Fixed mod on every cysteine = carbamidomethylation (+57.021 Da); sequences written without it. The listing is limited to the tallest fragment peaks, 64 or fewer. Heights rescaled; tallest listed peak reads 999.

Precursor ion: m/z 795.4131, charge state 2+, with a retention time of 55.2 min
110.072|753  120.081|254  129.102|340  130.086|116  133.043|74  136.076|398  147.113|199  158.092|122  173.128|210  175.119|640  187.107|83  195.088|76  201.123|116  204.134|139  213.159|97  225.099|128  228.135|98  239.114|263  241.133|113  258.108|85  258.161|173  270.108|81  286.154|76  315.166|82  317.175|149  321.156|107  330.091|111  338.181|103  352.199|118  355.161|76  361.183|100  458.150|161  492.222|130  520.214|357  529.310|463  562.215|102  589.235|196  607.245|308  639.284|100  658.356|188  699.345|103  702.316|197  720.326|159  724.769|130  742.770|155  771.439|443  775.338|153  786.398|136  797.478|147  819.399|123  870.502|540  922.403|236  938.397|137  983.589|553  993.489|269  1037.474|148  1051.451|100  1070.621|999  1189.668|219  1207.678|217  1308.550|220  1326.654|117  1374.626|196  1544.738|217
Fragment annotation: 110.072 -> imm. H, 158.092 -> y1-NH3, 173.128 -> internal SL-CO, 175.119 -> y1, 187.107 -> internal VS, 201.123 -> internal SL, 213.159 -> internal LV, 225.099 -> internal HS, 338.181 -> internal HSL, 492.222 -> a5, 520.214 -> b5, 529.310 -> y5, 589.235 -> b6-H2O, 607.245 -> b6, 658.356 -> y6, 702.316 -> b7-H2O, 720.326 -> b7, 771.439 -> y7, 819.399 -> b8, 870.502 -> y8, 983.589 -> y9, 1070.621 -> y10, 1189.668 -> y11-H2O, 1207.678 -> y11, 1326.654 -> b13-H2O
Suggested sequence: EN[Ammonia-loss]GVHSLVIEPVSAR (prob. 0.70) / other (prob. 0.30)
Neutral mass: 1588.812 Da

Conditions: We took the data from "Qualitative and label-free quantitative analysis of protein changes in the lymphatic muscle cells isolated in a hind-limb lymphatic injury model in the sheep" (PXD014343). The analysed material came from Ovis aries. In a sheep model of lymphatic injury, one of two parallel hind-limb lymphatic collecting vessels was ligated while the contralateral limb served as internal control. Lymphatic muscle cells were grown out from remodeled and control vessels, pooled by leg of origin across three sheep, and compared by label-free bottom-up proteomics to assess mitochondrial dysfunction and oxidative stress. The sample: material: primary lymphatic muscle cells (cultured); medium: DMEM high glucose with 10% fetal bovine serum; pooling: cells pooled from three sheep by leg of origin. Proteolytic enzyme: trypsin. Instrument: Q Exactive.